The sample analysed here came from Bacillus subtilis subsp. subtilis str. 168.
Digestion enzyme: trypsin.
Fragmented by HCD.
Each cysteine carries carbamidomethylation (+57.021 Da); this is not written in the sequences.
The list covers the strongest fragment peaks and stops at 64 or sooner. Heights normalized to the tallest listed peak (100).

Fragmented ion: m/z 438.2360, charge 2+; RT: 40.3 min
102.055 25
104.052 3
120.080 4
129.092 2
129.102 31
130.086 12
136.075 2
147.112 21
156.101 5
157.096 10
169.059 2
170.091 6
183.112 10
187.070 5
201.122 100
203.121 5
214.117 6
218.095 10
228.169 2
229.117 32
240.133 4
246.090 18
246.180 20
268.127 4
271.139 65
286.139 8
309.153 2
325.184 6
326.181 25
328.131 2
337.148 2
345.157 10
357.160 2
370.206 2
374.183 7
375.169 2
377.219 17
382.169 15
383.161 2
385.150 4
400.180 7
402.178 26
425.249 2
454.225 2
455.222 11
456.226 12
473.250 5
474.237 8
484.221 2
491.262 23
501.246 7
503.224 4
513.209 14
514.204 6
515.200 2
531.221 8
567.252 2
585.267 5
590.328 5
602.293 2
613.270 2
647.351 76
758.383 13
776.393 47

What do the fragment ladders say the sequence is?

Since the precursor at m/z 438.2360 has charge 2+, its neutral mass is 874.457 Da.

y series, read from the C-terminus, beginning at water plus a proton (19.018):
y1 147.112: +128.094 = K
y2 246.180: +99.068 = V
y3 377.219: +131.039 = M
y4 491.262: +114.043 = N
y5 590.328: +99.066 = V
y6 647.351: +57.023 = G
y7 776.393: +129.042 = E
The last y ion falls 99.07 short of MH+, which corresponds to V

b series read N-terminus first; origin at a proton (1.007):
b2 229.117: +228.110 = a gap, perhaps D + L/I, or E + V, or M + P
b3 286.139: +57.022 = G

Matched to VEGVNMVK, 874.458 Da calc.

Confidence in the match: 99%
Fragment assignments: E immonium = 102.06; M immonium = 104.05; y1-H2O = 129.10; y1-NH3 = 130.09; y1 = 147.11; GV internal = 157.10; EG-H2O internal = 169.06; EG internal = 187.07; a2 = 201.12; VN internal = 214.12; NM-CO internal = 218.10; y2-H2O = 228.17; b2 = 229.12; NM internal = 246.09; y2 = 246.18; b3-H2O = 268.13; GVN internal = 271.14; b3 = 286.14; VNM internal = 345.16; y3 = 377.22; EGVN internal = 400.18; GVNM internal = 402.18; y4-H2O = 473.25; y4-NH3 = 474.24; y4 = 491.26; y5 = 590.33; y6 = 647.35; y7-H2O = 758.38; y7 = 776.39